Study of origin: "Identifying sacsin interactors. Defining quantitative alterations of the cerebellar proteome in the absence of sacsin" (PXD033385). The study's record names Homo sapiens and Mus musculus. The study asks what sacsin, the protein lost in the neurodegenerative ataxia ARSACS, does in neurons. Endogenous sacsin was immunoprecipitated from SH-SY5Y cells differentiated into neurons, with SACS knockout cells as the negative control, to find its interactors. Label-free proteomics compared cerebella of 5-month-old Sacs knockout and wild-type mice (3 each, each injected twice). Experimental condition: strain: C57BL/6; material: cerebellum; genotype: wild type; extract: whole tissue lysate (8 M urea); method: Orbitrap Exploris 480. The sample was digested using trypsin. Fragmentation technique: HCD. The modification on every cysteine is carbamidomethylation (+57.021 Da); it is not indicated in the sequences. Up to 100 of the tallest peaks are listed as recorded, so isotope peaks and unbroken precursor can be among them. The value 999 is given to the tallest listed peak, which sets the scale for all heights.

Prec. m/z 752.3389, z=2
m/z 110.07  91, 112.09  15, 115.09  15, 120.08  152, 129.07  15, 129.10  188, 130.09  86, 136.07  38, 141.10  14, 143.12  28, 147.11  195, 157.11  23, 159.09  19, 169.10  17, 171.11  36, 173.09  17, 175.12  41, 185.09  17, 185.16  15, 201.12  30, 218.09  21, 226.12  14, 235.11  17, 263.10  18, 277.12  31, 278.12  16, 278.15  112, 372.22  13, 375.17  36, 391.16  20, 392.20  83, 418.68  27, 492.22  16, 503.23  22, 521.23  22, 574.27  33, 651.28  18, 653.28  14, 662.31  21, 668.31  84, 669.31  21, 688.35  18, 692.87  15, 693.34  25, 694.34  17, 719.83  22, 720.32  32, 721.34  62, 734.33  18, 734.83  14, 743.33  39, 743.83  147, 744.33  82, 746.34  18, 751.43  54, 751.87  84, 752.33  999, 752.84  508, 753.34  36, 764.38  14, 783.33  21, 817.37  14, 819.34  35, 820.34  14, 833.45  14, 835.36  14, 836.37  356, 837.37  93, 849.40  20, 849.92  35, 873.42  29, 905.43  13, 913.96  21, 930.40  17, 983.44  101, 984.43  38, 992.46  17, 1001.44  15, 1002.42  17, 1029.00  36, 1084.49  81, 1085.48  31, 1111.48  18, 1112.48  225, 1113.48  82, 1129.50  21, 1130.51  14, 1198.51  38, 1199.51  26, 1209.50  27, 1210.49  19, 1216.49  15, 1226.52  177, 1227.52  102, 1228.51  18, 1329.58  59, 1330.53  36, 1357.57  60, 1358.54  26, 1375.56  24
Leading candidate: RMAGSAFDFENMK
P(correct): 0.99
Alternative assignments: n/a
Modifications: none
Chemical formula: C64H98N18O20S2
Mass error: -0.9 ppm
Intensity explained: 77%
Protein: Rab GDP dissociation inhibitor alpha (Gdi1, P50396)
Position in protein: 423-435
Precursor neutral mass: 1502.663 Da
Order taken from the database: R1-S5
Marked peaks:
ion	m/z
imm R-NH3	112.09
imm F	120.08
internal AG	129.07
y1-H2O	129.10
y1-NH3	130.09
y1	147.11
internal FD-CO	235.11
internal FD	263.10
internal FE	277.12
y2	278.15
y3-NH3	375.17
y3	392.20
b8++	418.68
b9++	492.22
y4-H2O	503.23
y4	521.23
y5-NH3	651.28
y5	668.31
y5 isotope	669.31
b7	721.34
precursor-H2O++	743.33
precursor-NH3++	743.83
precursor-NH3++ isotope	744.33
precursor++	752.33
precursor++ isotope	752.84
precursor++ 2nd isotope	753.34
y6	783.33
b8-NH3	819.34
b8-NH3 isotope	820.34
b8	836.37
b8 isotope	837.37
y7	930.40
b9	983.44
y8	1001.44
a10	1084.49
b10	1112.48
b10 isotope	1113.48
y11-H2O	1198.51
y11-H2O isotope	1199.51
b11-NH3	1209.50
b11-NH3 isotope	1210.49
b11	1226.52
b11 isotope	1227.52
y12-NH3	1330.53
b12	1357.57